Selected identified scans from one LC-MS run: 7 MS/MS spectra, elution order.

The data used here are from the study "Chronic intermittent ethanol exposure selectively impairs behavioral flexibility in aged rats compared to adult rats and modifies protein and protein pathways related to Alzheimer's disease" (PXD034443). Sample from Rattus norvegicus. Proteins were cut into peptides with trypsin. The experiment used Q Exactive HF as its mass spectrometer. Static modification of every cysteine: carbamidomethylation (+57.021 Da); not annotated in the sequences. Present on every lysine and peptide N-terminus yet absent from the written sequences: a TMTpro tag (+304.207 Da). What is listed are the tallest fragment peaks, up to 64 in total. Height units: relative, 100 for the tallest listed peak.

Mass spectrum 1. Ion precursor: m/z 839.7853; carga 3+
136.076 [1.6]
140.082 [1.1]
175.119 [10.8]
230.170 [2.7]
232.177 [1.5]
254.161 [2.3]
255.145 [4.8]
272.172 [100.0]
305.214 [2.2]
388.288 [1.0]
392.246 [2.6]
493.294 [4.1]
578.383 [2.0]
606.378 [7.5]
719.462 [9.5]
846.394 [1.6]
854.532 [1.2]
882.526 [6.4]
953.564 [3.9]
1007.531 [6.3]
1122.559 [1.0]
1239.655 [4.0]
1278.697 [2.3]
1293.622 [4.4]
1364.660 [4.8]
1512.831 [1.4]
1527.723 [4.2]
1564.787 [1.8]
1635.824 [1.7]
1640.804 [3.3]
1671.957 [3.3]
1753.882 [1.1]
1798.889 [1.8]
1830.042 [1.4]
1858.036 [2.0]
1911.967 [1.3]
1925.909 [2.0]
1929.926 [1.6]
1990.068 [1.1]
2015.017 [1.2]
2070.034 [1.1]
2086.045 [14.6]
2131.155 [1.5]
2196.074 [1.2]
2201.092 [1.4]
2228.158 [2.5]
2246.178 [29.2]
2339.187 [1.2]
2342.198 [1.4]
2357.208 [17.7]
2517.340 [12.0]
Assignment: STILYAGNDKWCLDPR
Match confidence: 0.99
Molecular formula: C100[13C]14H179N25[15N]4O32S
Precursor mass error: -0.1 ppm
Order not shown by the fragments: G7-D9, C12-L13
Marked peaks: 136.076 is imm. Y; 175.119 is y(1); 254.161 is y(2)-18; 255.145 is y(2)-17; 272.172 is y(2); 305.214 is intact tag; 392.246 is b(1); 493.294 is b(2); 578.383 is a(3); 606.378 is b(3); 719.462 is b(4); 846.394 is y(6); 854.532 is a(5); 882.526 is b(5); 953.564 is b(6); 1239.655 is b(9); 1278.697 is y(7); 1564.787 is y(10); 1635.824 is y(11); 1671.957 is b(10); 1798.889 is y(12); 1830.042 is a(11); 1858.036 is b(11); 1911.967 is y(13); 2131.155 is b(13); 2228.158 is b(14)-18; 2246.178 is b(14); 2517.340 is prec

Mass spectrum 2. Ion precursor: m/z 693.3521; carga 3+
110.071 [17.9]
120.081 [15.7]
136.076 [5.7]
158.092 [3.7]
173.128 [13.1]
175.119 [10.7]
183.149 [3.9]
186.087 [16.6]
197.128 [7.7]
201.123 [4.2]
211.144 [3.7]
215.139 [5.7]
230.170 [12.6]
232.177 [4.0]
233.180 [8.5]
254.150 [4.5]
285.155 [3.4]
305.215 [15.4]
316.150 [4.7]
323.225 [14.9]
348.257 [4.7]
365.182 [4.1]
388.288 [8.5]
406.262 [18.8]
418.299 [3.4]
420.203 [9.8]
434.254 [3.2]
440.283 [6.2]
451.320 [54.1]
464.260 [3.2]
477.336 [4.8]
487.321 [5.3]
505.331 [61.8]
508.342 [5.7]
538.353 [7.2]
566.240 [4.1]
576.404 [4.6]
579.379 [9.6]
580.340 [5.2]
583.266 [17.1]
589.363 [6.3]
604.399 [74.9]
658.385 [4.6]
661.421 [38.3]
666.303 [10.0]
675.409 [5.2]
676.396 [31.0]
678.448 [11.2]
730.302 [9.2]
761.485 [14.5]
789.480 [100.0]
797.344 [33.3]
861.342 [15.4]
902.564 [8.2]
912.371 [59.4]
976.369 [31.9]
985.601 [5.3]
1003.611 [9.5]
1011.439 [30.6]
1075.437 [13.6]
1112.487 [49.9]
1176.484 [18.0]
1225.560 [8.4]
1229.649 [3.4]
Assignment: TVVGQITVDMM[Oxidation]YGGMR
Match confidence: 0.95
Molecular formula: C82[13C]7H149N21[15N]2O27S3
Precursor mass error: +0.7 ppm
Order not shown by the fragments: G13-M15
Marked peaks: 136.076 is imm. Y; 158.092 is y(1)-17; 173.128 is int(TV-28); 175.119 is y(1); 186.087 is int(GQ); 197.128 is int(IT-18); 201.123 is int(TV); 215.139 is int(IT); 285.155 is int(VGQ); 305.215 is intact tag; 316.150 is int(TVD); 406.262 is b(1); 420.203 is y(4); 477.336 is a(2); 487.321 is b(2)-18; 505.331 is b(2); 566.240 is y(5)-17; 576.404 is a(3); 583.266 is y(5); 604.399 is b(3); 661.421 is b(4); 666.303 is y(6)-64; 730.302 is y(6); 761.485 is a(5); 789.480 is b(5); 797.344 is y(7)-64; 861.342 is y(7); 902.564 is b(6); 912.371 is y(8)-64; 976.369 is y(8); 985.601 is b(7)-18; 1003.611 is b(7); 1011.439 is y(9)-64; 1075.437 is y(9); 1112.487 is y(10)-64; 1176.484 is y(10)

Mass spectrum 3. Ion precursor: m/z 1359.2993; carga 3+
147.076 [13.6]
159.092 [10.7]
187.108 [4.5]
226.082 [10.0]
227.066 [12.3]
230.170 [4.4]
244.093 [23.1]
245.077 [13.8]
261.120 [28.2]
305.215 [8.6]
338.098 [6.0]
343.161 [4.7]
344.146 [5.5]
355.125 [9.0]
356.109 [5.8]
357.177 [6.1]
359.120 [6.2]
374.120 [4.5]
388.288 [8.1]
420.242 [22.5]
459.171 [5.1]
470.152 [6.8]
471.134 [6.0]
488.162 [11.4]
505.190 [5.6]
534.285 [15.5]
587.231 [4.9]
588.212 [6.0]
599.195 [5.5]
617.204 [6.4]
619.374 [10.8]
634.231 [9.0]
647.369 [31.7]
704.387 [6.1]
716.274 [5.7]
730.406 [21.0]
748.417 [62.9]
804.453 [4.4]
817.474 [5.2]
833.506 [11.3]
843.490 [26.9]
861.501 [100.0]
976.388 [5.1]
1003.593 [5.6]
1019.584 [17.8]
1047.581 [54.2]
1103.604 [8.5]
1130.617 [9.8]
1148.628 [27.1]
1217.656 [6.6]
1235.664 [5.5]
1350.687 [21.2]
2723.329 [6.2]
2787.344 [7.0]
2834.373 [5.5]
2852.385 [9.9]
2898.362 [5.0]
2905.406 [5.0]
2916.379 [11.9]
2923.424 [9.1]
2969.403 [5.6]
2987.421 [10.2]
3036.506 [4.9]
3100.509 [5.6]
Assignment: DNLTLWTSDM[Oxidation]QGDGEEQNKEALQDVEDENQ
Match confidence: 0.99
Molecular formula: C156[13C]14H265N41[15N]4O68S
Precursor mass error: +0.7 ppm
Order not shown by the fragments: M10-K19, Q23-V25, D27-E28
Marked peaks: 147.076 is y(1); 159.092 is imm. W; 227.066 is int(ED-18); 244.093 is y(2)-17; 245.077 is int(ED); 261.120 is y(2); 305.215 is intact tag; 343.161 is int(QDV); 344.146 is int(DVE); 356.109 is int(EDE-18); 357.177 is int(LQD); 359.120 is int(DEN); 374.120 is int(EDE); 420.242 is b(1); 459.171 is int(DVED); 488.162 is y(4)-17; 505.190 is y(4); 534.285 is b(2); 617.204 is y(5)-17; 619.374 is a(3); 634.231 is y(5); 647.369 is b(3); 716.274 is y(6)-17; 730.406 is b(4)-18; 748.417 is b(4); 804.453 is int(EQNK); 833.506 is a(5); 843.490 is b(5)-18; 861.501 is b(5); 976.388 is y(8); 1019.584 is a(6); 1047.581 is b(6); 1130.617 is b(7)-18; 1148.628 is b(7); 1217.656 is b(8)-18; 1235.664 is b(8); 1350.687 is b(9); 2723.329 is b(19)-64; 2787.344 is b(19); 2852.385 is b(20)-64; 2898.362 is b(20)-18; 2916.379 is b(20); 2923.424 is b(21)-64; 2969.403 is b(21)-18; 2987.421 is b(21); 3036.506 is b(22)-64; 3100.509 is b(22)

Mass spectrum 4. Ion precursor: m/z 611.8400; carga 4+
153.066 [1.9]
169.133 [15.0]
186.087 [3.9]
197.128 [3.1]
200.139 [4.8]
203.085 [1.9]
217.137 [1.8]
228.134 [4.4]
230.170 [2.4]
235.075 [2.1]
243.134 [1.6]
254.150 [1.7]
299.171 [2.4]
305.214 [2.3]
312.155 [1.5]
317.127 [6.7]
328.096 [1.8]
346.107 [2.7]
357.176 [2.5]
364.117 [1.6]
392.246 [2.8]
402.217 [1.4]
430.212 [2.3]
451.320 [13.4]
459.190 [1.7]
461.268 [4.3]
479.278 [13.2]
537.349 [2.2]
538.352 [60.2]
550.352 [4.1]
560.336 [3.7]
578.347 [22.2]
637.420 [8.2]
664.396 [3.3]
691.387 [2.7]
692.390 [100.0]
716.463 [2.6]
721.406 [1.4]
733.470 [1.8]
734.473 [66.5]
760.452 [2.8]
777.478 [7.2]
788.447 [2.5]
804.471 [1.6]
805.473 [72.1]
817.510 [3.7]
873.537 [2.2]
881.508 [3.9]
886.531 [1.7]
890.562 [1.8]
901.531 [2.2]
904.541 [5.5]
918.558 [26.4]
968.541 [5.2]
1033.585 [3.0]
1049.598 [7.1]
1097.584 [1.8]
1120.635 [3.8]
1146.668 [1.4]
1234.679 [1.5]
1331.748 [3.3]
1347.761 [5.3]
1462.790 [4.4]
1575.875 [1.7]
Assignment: SSVNLLMANLESM[Oxidation]PVSK
Match confidence: 0.99
Molecular formula: C93[13C]14H184N22[15N]4O33S2
Precursor mass error: -0.1 ppm
Order not shown by the fragments: none
Marked peaks: 169.133 is int(PV-28); 186.087 is int(AN); 197.128 is int(PV); 200.139 is int(NL-28); 203.085 is int(MA); 228.134 is int(NL); 235.075 is int(SM[Oxidation]); 243.134 is int(LE); 299.171 is int(ANL); 305.214 is intact tag; 317.127 is int(MAN); 346.107 is int(ESM[Oxidation]-18); 357.176 is int(NLE); 364.117 is int(ESM[Oxidation]); 392.246 is b(1); 430.212 is int(LMAN); 451.320 is y(1); 461.268 is b(2)-18; 479.278 is b(2); 538.352 is y(2); 550.352 is a(3); 560.336 is b(3)-18; 578.347 is b(3); 637.420 is y(3); 664.396 is a(4); 692.390 is b(4); 716.463 is y(4)-18; 734.473 is y(4); 777.478 is a(5); 788.447 is b(5)-17; 805.473 is b(5); 817.510 is y(5)-64; 881.508 is y(5); 890.562 is a(6); 901.531 is b(6)-17; 904.541 is y(6)-64; 918.558 is b(6); 968.541 is y(6); 1033.585 is y(7)-64; 1049.598 is b(7); 1097.584 is y(7); 1120.635 is b(8); 1146.668 is y(8)-64; 1234.679 is b(9); 1331.748 is y(10)-64; 1347.761 is b(10); 1462.790 is y(11)-64; 1575.875 is y(12)-64

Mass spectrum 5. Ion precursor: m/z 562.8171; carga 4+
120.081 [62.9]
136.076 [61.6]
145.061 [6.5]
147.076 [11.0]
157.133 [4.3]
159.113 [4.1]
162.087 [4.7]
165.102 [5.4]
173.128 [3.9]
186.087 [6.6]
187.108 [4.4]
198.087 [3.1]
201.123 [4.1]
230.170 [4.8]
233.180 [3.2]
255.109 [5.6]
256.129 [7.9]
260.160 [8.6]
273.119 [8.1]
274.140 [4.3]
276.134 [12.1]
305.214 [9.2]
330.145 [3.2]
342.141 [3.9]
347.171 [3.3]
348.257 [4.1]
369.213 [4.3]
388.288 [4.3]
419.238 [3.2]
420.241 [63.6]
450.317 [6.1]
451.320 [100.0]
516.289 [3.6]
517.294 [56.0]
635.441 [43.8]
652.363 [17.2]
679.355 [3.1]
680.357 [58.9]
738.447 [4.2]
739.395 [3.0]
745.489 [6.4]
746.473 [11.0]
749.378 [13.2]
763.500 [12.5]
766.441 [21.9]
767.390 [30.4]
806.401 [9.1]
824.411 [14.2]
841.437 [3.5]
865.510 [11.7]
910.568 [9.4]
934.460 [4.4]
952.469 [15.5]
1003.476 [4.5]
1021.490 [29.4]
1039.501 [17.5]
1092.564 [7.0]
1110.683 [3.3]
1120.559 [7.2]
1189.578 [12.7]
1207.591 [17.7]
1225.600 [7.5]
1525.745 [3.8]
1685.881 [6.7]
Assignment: DPYSGQSVSLFQALK
Match confidence: 0.99
Molecular formula: C90[13C]14H164N20[15N]4O30
Precursor mass error: -0.1 ppm
Order not shown by the fragments: A13-L14
Marked peaks: 120.081 is imm. F; 136.076 is imm. Y; 145.061 is int(SG); 159.113 is int(SV-28); 173.128 is int(SL-28); 186.087 is int(GQ); 187.108 is int(SV); 201.123 is int(SL); 255.109 is int(SGQ-18); 256.129 is int(SVS-18); 273.119 is int(SGQ); 274.140 is int(SVS); 276.134 is int(FQ); 305.214 is intact tag; 347.171 is int(FQA); 420.241 is b(1); 451.320 is y(1); 517.294 is b(2); 635.441 is y(3); 652.363 is a(3); 680.357 is b(3); 739.395 is a(4); 745.489 is y(4)-18; 746.473 is y(4)-17; 749.378 is b(4)-18; 763.500 is y(4); 767.390 is b(4); 806.401 is b(5)-18; 824.411 is b(5); 910.568 is y(5); 934.460 is b(6)-18; 952.469 is b(6); 1021.490 is b(7)-18; 1039.501 is b(7); 1110.683 is y(7); 1120.559 is b(8)-18; 1207.591 is b(9)-18; 1225.600 is b(9)

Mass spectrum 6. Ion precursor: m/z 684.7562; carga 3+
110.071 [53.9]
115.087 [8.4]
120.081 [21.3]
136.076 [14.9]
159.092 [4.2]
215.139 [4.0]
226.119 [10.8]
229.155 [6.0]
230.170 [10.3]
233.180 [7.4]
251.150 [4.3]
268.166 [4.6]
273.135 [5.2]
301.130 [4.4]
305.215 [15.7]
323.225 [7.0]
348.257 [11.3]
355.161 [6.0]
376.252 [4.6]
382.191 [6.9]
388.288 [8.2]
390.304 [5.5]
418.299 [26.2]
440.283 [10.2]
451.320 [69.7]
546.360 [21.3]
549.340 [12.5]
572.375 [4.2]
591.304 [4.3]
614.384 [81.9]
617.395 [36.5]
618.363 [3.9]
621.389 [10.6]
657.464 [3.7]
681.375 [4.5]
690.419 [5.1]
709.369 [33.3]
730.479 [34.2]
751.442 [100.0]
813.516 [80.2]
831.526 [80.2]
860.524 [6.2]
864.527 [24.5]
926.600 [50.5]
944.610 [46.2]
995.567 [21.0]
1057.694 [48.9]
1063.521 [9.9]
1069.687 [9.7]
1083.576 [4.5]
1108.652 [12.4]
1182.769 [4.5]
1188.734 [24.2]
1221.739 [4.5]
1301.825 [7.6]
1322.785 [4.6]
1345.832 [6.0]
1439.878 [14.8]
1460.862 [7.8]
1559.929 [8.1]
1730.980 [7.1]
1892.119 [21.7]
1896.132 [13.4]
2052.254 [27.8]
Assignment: LQALTLLMIHYK
Match confidence: 0.99
Molecular formula: C84[13C]14H164N18[15N]4O22S
Precursor mass error: +0.3 ppm
Order not shown by the fragments: none
Marked peaks: 110.071 is imm. H; 136.076 is imm. Y; 215.139 is int(LT); 251.150 is int(IH); 273.135 is int(HY-28); 301.130 is int(HY); 305.215 is intact tag; 382.191 is int(MIH); 390.304 is a(1); 418.299 is b(1); 451.320 is y(1); 546.360 is b(2); 614.384 is y(2); 617.395 is b(3); 730.479 is b(4); 751.442 is y(3); 813.516 is b(5)-18; 831.526 is b(5); 864.527 is y(4); 926.600 is b(6)-18; 944.610 is b(6); 995.567 is y(5); 1057.694 is b(7); 1108.652 is y(6); 1188.734 is b(8); 1221.739 is y(7); 1301.825 is b(9); 1322.785 is y(8); 2052.254 is prec

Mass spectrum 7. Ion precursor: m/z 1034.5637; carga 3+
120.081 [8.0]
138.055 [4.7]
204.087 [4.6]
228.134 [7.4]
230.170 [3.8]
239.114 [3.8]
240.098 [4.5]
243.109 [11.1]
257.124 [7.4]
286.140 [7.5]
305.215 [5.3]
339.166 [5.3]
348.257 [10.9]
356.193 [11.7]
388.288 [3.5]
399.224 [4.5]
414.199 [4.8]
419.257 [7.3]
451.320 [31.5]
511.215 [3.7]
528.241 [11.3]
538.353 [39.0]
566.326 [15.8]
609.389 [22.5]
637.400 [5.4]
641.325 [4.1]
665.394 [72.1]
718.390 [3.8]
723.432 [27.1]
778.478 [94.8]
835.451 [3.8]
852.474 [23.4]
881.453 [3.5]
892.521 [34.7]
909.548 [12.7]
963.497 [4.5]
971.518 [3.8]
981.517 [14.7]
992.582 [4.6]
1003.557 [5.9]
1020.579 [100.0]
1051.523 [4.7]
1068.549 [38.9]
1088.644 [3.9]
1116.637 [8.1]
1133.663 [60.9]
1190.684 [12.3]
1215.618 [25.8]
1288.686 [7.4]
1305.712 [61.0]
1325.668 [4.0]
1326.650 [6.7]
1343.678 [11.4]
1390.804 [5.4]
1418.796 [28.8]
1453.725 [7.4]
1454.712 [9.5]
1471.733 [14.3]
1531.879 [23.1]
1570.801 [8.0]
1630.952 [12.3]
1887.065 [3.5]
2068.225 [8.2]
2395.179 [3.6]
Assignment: NFVINQIGDILVQQFSEENASK
Match confidence: 0.99
Molecular formula: C126[13C]14H223N31[15N]4O43
Precursor mass error: +0.1 ppm
Order not shown by the fragments: none
Marked peaks: 120.081 is imm. F; 228.134 is int(IN); 243.109 is int(NQ); 257.124 is int(QQ); 286.140 is int(IGD); 305.215 is intact tag; 356.193 is int(INQ); 399.224 is int(IGDI); 414.199 is int(QIGD); 419.257 is b(1); 451.320 is y(1); 538.353 is y(2); 566.326 is b(2); 609.389 is y(3); 637.400 is a(3); 665.394 is b(3); 723.432 is y(4); 778.478 is b(4); 835.451 is y(5)-17; 852.474 is y(5); 892.521 is b(5); 981.517 is y(6); 992.582 is a(6); 1003.557 is b(6)-17; 1020.579 is b(6); 1051.523 is y(7)-17; 1068.549 is y(7); 1116.637 is b(7)-17; 1133.663 is b(7); 1190.684 is b(8); 1215.618 is y(8); 1288.686 is b(9)-17; 1305.712 is b(9); 1325.668 is y(9)-18; 1326.650 is y(9)-17; 1343.678 is y(9); 1390.804 is a(10); 1418.796 is b(10); 1453.725 is y(10)-18; 1454.712 is y(10)-17; 1471.733 is y(10); 1531.879 is b(11); 1570.801 is y(11); 1630.952 is b(12); 1887.065 is b(14)